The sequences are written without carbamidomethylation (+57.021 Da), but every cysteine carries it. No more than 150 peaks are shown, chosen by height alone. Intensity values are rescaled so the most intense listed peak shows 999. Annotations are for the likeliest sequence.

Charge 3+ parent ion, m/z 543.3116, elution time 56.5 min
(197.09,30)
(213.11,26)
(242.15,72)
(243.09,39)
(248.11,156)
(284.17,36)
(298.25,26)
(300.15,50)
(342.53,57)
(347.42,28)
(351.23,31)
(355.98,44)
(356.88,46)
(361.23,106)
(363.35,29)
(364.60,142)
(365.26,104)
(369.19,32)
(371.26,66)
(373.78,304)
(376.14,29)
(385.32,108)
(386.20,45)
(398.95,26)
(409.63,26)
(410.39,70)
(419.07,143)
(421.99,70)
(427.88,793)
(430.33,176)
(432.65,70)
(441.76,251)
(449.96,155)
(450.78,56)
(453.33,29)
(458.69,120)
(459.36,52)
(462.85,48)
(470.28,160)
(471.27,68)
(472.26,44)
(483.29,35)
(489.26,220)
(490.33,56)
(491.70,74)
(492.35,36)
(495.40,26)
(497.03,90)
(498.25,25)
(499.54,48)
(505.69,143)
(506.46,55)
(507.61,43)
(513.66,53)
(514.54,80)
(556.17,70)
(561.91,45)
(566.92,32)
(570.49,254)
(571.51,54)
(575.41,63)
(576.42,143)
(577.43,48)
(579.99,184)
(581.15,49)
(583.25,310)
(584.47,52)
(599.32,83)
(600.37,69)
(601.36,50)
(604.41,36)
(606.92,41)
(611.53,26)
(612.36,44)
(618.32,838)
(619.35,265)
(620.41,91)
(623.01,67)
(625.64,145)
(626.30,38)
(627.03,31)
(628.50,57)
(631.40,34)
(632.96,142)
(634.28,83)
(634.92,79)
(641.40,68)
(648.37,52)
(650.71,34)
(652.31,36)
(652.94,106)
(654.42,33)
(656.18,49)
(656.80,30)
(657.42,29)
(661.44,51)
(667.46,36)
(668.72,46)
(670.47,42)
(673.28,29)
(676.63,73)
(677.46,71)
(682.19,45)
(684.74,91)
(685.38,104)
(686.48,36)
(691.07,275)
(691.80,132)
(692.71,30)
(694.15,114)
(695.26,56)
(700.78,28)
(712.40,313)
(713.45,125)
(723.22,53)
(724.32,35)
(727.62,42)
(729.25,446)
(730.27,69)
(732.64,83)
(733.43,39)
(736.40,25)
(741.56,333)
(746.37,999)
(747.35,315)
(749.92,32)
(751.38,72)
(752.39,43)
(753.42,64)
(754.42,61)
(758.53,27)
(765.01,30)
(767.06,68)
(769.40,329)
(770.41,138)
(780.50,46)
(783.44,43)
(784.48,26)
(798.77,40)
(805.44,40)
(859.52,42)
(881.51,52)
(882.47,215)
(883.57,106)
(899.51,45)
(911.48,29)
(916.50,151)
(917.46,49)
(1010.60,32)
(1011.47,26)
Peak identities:
248.11 → y2+ +TK
361.23 → y3+ +L
489.26 → y4+ +Q
618.32 → y5+ +E
746.37 → y6+ +Q
373.78 → y6++
859.52 → y7+ +L
430.33 → y7++
916.50 → y8+ +G
458.69 → y8++
579.99 → y10++ +LE
694.15 → y12++ +EV
242.15 → b2+ +LK
371.26 → b3+ +E
470.28 → b4+ +V
583.25 → b5+ +L
712.40 → b6+ +E
769.40 → b7+ +G
385.32 → b7++
882.47 → b8+ +L
441.76 → b8++
1010.60 → b9+ +Q
570.49 → b10++ +E
634.28 → b11++ +Q
691.07 → b12++ +L
741.56 → b13++ +T
505.69 → b9++ or y13+++
490.33 → y4+ isotope
619.35 → y5+ isotope
713.45 → b6+ isotope
747.35 → y6+ isotope
770.41 → b7+ isotope
883.57 → b8+ isotope
917.46 → y8+ isotope
1011.47 → b9+ isotope
Top candidate: LKEVLEGLQEQLTK
Match probability: 99%
Formula: C72H126N18O24 | Matched intensity: 50% | Bond coverage: 12 of 13 | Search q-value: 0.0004 | Source protein: MKIAA4127 protein (Bltp3a, Q570Z6) | Residues: 914-927

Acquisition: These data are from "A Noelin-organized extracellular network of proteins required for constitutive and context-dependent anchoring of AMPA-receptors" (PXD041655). Species in the dataset: Mus musculus and Rattus norvegicus. Sample details: method: Orbitrap Elite, nanoLC-MS/MS, CID top-10, positive; genotype: wild type; treatment: affinity purification with anti-His-tag antibody. Digestion protease: trypsin. The experiment used CID for fragmentation. Fragment masses are of low resolution, good to about 0.5 m/z.